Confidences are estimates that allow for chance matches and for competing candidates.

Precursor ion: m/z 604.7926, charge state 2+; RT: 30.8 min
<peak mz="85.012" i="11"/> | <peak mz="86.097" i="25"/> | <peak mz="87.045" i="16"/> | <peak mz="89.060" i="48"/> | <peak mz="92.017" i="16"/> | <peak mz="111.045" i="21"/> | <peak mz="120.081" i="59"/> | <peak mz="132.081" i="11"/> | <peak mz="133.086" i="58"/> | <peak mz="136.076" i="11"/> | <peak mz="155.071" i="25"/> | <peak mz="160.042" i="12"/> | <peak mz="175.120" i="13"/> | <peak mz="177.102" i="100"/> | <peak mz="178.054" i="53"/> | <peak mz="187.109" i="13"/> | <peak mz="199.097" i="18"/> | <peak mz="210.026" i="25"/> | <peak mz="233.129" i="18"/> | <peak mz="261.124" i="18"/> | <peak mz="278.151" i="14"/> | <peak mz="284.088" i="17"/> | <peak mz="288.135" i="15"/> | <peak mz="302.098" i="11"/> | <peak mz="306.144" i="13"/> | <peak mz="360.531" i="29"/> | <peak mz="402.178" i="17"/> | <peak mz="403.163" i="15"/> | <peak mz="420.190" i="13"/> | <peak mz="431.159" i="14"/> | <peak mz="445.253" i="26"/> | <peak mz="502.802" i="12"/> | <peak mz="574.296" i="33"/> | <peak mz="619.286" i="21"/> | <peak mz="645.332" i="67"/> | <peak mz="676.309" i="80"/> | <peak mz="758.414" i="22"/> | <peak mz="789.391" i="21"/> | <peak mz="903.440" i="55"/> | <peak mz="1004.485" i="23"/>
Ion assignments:
Imm-L/I 86.097
Imm-F 120.081
y1+ 175.120
a1+ 177.102
a2+ 278.151
b2-H2O+ 288.135
b2+ 306.144
b3-H2O+ 402.178
b3-NH3+ 403.163
b3+ 420.190
y5+ 619.286
y6+ 676.309
y7+ 789.391
y8+ 903.440
y9+ 1004.485
Likeliest peptide: (+57.02)-FTNIGPDTMR (0.80); something unlisted (0.20)
Neutral mass: 1207.571 Da

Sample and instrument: Taxon: Homo sapiens. Proteolytic enzyme: trypsin. How were the ions fragmented? By HCD.